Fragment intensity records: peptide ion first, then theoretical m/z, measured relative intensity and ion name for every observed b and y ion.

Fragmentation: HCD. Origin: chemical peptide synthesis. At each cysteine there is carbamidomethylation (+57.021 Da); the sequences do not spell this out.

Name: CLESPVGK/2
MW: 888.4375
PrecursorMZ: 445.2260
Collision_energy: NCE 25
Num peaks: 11
147.113 4 y1
204.134 22 y2
274.122 27 b2
303.203 2 y3
400.255 21 y4
403.165 10 b3
487.287 31 y5
490.197 4 b4
616.330 100 y6
686.318 2 b6
729.414 16 y7

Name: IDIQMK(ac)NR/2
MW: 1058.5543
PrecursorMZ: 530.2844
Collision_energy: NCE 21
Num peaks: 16
175.119 5 y1
229.118 38 b2
289.162 17 y2
342.202 24 b3
359.687 10 y5++
416.229 100 y6++
459.267 39 y3
470.261 21 b4
473.742 9 y7++
590.308 82 y4
601.301 11 b5
718.366 81 y5
771.407 8 b6
831.451 44 y6
885.450 2 b7
946.477 36 y7

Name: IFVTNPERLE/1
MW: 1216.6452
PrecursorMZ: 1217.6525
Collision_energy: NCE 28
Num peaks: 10
261.160 11 b2
360.228 5 b3
417.246 78 y3
575.319 6 b5
643.341 53 y5
757.384 20 y6
801.414 5 b7
858.432 8 y7
957.500 92 y8
1070.599 100 b9

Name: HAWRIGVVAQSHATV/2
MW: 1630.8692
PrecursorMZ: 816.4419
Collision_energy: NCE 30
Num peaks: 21
110.071 41 imm. H
209.103 37 b2
395.183 5 b3
427.230 19 y4
514.262 17 y5
551.284 6 b4
559.815 16 b10++
603.331 29 b11++
642.321 7 y6
664.368 7 b5
671.860 86 b12++
707.379 100 b13++
713.358 15 y7
757.902 56 b14++
820.458 16 b7
919.526 23 b8
968.516 7 y10
990.563 13 b9
1118.622 31 b10
1205.654 34 b11
1423.781 10 y13

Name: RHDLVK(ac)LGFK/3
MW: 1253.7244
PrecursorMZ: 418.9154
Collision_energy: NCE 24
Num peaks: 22
147.113 14 y1
147.587 5 b2++
205.101 44 b3++
232.647 2 y4++
261.643 48 b4++
294.181 10 y2
311.177 9 b5++
317.700 14 y5++
351.203 42 y3
367.234 9 y6++
396.230 47 b6++
409.194 67 b3
452.772 8 b7++
464.287 54 y4
481.289 8 y8++
522.278 70 b4
621.347 31 b5
634.392 100 y5
733.461 35 y6
791.452 13 b6
846.545 8 y7
961.572 6 y8

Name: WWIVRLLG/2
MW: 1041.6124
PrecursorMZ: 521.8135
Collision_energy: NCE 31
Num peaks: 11
189.123 3 y2
371.213 3 b5++
373.166 23 b2
427.755 3 b6++
458.309 8 y4
486.250 2 b3
557.377 28 y5
670.461 100 y6
741.419 3 b5
854.504 3 b6
856.540 35 y7

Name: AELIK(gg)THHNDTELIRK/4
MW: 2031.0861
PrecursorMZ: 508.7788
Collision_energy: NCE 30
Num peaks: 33
147.113 7 y1
201.087 51 b2
265.195 5 y4++
303.214 3 y2
314.171 10 b3
329.716 1 y5++
380.240 6 y6++
416.298 10 y3
421.558 2 y10+++
427.255 2 b4
437.753 2 y7++
455.241 5 y11+++
494.775 4 y8++
529.382 15 y4
535.953 29 y12+++
563.304 13 y9++
573.648 61 y13+++
611.343 100 y14+++
629.334 5 b15+++
631.834 12 y10++
637.318 4 b10++
654.357 11 y15+++
658.425 9 y5
682.357 25 y11++
687.842 3 b11++
752.363 5 b12++
759.472 10 y6
803.426 59 y12++
859.968 14 y13++
865.447 2 b14++
874.499 4 y7
988.542 5 y8
1125.601 2 y9

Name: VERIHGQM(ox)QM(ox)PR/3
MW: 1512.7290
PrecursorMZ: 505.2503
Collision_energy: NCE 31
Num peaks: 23
175.119 1 y1
229.118 1 b2
272.172 9 y2
318.185 12 b5++
346.696 7 b6++
347.654 2 y5++
385.219 4 b3
410.725 20 b7++
419.207 5 y3
440.194 2 y7++
484.243 100 b8++
498.303 4 b4
508.724 3 y8++
547.266 8 y4
548.272 5 b9++
621.790 2 b10++
635.362 19 b5
643.316 3 y10++
692.384 5 b6
694.301 6 y5
707.838 6 y11++
820.442 2 b7
879.381 3 y7

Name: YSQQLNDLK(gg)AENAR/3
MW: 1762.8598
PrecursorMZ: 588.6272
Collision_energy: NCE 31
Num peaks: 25
175.119 6 y1
246.156 4 y2
251.103 12 b2
360.199 17 y3
379.161 3 b3
401.712 19 y6++
458.254 10 y7++
489.242 28 y4
507.220 5 b4
515.767 4 y8++
560.279 100 y5
572.789 10 y9++
620.304 5 b5
629.331 8 y10++
693.360 5 y11++
734.347 2 b6
757.390 4 y12++
800.906 15 y13++
802.417 44 y6
849.374 7 b7
915.501 13 y7
962.458 2 b8
1030.528 13 y8
1144.571 14 y9
1257.655 6 y10

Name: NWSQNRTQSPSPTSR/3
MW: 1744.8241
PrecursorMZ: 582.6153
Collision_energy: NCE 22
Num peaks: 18
301.130 21 b2
322.672 8 y6++
366.188 3 y7++
388.162 2 b3
444.210 1 b7++
460.251 3 y4
508.239 4 b8++
547.283 1 y5
551.755 7 b9++
558.791 2 y10++
615.813 7 y11++
644.336 14 y6
679.842 11 y12++
723.358 100 y13++
731.368 9 y7
816.398 1 y14++
859.427 1 y8
1102.502 3 b9

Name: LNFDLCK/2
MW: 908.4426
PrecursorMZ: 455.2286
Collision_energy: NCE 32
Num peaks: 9
147.113 25 y1
228.134 52 b2
307.143 100 y2
375.203 4 b3
420.228 69 y3
490.230 9 b4
535.254 51 y4
682.323 97 y5
796.366 83 y6

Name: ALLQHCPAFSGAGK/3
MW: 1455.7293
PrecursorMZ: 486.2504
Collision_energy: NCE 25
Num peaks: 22
185.128 18 b2
204.134 3 y2
275.171 1 y3
283.650 2 y6++
298.213 2 b3
332.193 4 y4
362.184 2 b6++
367.695 4 y8++
410.710 2 b7++
419.225 14 y5
446.229 3 b8++
447.711 2 y9++
516.240 27 y10++
566.293 21 y6
580.269 9 y11++
636.811 100 y12++
693.353 11 y13++
723.361 5 b6
734.383 16 y8
891.451 4 b8
894.414 8 y9
1031.473 6 y10

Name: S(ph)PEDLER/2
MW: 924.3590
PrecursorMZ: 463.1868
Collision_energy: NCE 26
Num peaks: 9
175.119 10 y1
265.058 3 b2
304.162 10 y2
379.688 100 y6++
394.101 3 b3
417.246 16 y3
532.273 55 y4
661.315 38 y5
758.368 24 y6

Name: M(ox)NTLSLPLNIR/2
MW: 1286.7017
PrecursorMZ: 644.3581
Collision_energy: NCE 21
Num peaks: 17
175.119 4 y1
262.086 41 b2
288.203 3 y2
363.133 30 b3
402.246 5 y3
476.217 20 b4
515.330 2 y4
563.249 11 b5
612.383 100 y5
676.333 13 b6
725.467 23 y6
812.499 69 y7
925.583 32 y8
1000.513 1 b9
1026.631 16 y9
1113.597 1 b10
1140.674 2 y10